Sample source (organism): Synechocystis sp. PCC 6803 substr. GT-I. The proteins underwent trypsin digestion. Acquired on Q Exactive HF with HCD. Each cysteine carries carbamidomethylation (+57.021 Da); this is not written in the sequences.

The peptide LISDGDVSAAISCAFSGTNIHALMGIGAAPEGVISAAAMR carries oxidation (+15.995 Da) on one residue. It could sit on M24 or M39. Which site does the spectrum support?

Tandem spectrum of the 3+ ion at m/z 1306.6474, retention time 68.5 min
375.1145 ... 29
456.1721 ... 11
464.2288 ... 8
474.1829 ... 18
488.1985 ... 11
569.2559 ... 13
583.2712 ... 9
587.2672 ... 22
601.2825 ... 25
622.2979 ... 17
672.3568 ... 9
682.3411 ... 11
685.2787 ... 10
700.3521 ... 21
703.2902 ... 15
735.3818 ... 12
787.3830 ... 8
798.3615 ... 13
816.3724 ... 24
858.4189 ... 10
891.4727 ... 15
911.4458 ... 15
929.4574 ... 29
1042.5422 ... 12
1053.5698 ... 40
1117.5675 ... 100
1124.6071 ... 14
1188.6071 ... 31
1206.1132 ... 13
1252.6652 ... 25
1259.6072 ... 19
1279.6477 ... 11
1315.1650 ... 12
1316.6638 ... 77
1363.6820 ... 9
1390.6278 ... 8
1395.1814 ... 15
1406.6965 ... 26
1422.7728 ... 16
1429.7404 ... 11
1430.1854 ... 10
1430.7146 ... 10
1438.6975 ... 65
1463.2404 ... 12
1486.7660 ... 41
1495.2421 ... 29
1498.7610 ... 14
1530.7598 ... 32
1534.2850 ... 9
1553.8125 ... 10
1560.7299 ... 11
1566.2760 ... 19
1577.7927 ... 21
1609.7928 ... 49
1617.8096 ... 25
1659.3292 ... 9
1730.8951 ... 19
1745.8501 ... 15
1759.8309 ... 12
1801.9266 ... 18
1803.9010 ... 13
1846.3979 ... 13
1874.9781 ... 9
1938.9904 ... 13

The fragment evidence, y11 at 1117.5675, y14 at 1316.6638 and y16 at 1486.7660, agrees with M39 but not with M24. The modification resides on M39; written in full, LISDGDVSAAISCAFSGTNIHALMGIGAAPEGVISAAAM(ox)R.

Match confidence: 0.99
Fragment ions: SDGD internal (375.1145), y4 (464.2288), b6-H2O (583.2712), b6 (601.2825), y6 (622.2979), a7 (672.3568), b7-H2O (682.3411), b7 (700.3521), y7 (735.3818), b8 (787.3830), b9 (858.4189), y9 (891.4727), b10-H2O (911.4458), b10 (929.4574), b11 (1042.5422), y11-CH4SO (1053.5698), y11 (1117.5675), y12-CH4SO (1124.6071), y12 (1188.6071), y25++ (1206.1132), y14-CH4SO (1252.6652), y26++ (1279.6477), y27++ (1315.1650), y14 (1316.6638), y28++ (1395.1814), y29-CH4SO++ (1406.6965), y16-CH4SO (1422.7728), y15 (1429.7404), y29-NH3++ (1430.1854), y29++ (1438.6975), y30-CH4SO++ (1463.2404), y16 (1486.7660), y30++ (1495.2421), y31-CH4SO++ (1498.7610), y31++ (1530.7598), y32-CH4SO++ (1534.2850), y17-CH4SO (1553.8125), y32++ (1566.2760), y33-CH4SO++ (1577.7927), y33++ (1609.7928), y17 (1617.8096), y34++ (1659.3292), y18 (1730.8951), y19 (1801.9266), y20 (1938.9904)